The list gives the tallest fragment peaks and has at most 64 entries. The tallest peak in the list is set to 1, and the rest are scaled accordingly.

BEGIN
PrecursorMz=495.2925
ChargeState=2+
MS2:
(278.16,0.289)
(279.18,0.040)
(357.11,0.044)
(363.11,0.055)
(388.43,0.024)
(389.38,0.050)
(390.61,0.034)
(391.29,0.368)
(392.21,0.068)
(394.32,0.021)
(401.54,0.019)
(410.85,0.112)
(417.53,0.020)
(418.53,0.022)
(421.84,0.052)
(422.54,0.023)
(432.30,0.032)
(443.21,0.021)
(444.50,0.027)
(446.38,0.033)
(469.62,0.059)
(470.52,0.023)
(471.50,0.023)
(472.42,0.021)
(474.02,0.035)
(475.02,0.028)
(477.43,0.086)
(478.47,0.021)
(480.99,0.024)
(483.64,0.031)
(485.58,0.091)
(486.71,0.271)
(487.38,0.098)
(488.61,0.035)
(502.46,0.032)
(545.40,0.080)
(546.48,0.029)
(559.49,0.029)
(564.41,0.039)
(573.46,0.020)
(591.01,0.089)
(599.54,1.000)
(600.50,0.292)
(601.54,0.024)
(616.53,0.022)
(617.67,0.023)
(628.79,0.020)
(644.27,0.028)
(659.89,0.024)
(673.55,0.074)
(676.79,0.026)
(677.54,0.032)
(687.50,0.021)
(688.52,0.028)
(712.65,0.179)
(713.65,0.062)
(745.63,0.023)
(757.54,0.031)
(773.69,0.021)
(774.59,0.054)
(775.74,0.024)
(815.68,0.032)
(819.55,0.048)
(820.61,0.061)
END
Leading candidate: YNIPITIR (fairly high)
Molecular formula: C46H76N12O12
Mass error: -0.1 ppm
Matched intensity: 56%
Neutral mass: 988.570 Da
Order taken from the database: Y1-N2, T6-R8
Fragment ions: 278.16 b2, 389.38 y3, 391.29 b3, 392.21 b3 isotope, 486.71 precursor-H2O 2+, 502.46 y4, 599.54 y5, 600.50 y5 isotope, 712.65 y6, 713.65 y6 isotope

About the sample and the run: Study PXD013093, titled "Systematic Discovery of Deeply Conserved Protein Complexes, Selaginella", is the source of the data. The origin of the sample is Selaginella moellendorffii. The proteins underwent trypsin digestion. Spectra from Orbitrap Fusion Lumos. The fragment scans are low resolution (about ±0.5 m/z).